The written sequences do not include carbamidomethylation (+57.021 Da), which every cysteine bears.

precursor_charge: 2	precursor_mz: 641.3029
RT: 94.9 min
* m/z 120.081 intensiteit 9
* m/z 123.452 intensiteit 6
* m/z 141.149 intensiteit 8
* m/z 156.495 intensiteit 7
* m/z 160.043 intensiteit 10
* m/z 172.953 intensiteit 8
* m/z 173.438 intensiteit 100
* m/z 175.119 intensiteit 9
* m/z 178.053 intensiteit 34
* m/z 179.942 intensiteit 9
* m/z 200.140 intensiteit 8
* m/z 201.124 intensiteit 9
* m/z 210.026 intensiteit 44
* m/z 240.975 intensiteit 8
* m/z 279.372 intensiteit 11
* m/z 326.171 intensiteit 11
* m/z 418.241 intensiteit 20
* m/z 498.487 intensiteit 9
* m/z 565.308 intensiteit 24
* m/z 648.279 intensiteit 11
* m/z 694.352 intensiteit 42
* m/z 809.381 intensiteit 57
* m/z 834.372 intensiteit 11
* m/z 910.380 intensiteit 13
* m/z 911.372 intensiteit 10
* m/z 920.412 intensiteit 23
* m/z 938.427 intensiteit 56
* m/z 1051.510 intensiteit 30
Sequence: ETLEDEFSGVR
Confidence: confident
PTMs: none
Molecular formula: C54H84N14O22
Theoretical neutral mass: 1280.5885 Da
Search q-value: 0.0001
Source protein: Tubby-related protein 2 (Tulp2, P46686)
Location: 23-33
Precursor neutral mass: 1280.591 Da
Order not shown by the fragments: E1-T2, S8-V10
Interpreted peaks: 809.381 is y(7); 938.427 is y(8); 694.352 is y(6); 1051.510 is y(9); 565.308 is y(5); 920.412 is y(8)-H2O; 418.241 is y(4); 326.171 is b(3)-H2O; 120.081 is F immonium; 175.119 is y(1)

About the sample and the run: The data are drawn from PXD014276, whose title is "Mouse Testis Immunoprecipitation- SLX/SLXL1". Source organism: Mus musculus. Immunoprecipitation of SLX/SLXL1 from mouse testis lysate followed by mass spectrometry. Testes from wild type, Slx knockout, Slxl1 knockout and double knockout males were compared to identify interacting proteins. Experimental condition: material: testis lysate; treatment: SLX/SLXL1 antibody immunoprecipitation. enzyme=trypsin. The technique used to fragment the peptides was HCD.